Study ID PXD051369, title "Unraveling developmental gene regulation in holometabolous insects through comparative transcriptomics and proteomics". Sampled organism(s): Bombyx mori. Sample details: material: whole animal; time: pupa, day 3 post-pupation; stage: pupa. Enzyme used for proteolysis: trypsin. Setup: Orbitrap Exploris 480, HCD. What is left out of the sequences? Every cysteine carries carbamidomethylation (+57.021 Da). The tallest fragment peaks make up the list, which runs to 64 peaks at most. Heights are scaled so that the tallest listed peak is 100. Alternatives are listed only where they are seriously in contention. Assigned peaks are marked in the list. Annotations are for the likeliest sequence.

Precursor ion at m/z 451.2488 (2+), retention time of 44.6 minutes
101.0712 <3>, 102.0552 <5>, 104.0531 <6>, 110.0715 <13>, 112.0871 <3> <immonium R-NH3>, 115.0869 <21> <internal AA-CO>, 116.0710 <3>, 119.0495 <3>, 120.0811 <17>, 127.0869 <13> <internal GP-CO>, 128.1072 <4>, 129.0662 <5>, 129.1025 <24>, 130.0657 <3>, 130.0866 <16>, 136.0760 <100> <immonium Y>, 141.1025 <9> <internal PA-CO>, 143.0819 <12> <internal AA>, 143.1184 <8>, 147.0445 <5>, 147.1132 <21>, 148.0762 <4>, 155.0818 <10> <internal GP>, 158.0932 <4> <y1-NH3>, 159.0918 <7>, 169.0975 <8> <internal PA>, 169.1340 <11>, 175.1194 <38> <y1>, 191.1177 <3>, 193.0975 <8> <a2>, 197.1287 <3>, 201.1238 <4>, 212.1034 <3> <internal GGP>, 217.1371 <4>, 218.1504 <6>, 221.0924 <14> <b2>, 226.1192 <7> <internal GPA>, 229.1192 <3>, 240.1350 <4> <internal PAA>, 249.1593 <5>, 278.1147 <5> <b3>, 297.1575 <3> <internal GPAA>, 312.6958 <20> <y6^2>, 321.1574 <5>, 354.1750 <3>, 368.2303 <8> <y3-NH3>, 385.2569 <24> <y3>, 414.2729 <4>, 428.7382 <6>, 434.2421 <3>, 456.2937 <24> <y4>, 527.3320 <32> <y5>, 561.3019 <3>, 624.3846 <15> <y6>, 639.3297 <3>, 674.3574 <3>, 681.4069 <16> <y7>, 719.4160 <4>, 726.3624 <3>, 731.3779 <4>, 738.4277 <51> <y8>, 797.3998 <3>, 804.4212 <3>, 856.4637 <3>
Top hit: YGGPAAPLR (0.99)
Molecular formula: C41H64N12O11 | Theoretical neutral mass: 900.4818 Da | Precursor mass error: +1.4 ppm | Cleavages seen: 7 of 8 | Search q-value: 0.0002 | Observed mass: 900.483 Da | Residues the ladder does not order: P7-L8